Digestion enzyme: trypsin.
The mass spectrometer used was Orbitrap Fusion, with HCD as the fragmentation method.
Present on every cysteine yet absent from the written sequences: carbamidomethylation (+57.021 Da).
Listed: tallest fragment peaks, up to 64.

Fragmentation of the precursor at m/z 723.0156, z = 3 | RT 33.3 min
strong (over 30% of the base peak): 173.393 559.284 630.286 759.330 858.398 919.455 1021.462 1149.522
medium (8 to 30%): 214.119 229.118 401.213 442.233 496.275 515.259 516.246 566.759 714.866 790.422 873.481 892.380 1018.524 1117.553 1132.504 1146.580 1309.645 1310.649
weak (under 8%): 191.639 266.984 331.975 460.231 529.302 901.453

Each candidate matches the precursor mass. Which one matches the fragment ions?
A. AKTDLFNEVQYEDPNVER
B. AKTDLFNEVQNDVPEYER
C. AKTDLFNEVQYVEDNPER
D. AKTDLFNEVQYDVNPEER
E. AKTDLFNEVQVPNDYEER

Final answer: C, AKTDLFNEVQYVEDNPER.

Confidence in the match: confident
Matched peaks:
401.21 y3
515.26 y4
630.29 y5
759.33 y6
858.40 y7
1021.46 y8
1149.52 y9
529.30 b5
919.46 b8
460.23 b8^2
1018.52 b9
1146.58 b10
1309.65 b11
1132.50 y9-17
901.45 b8-18
229.12 internal-DL
1310.65 b11+i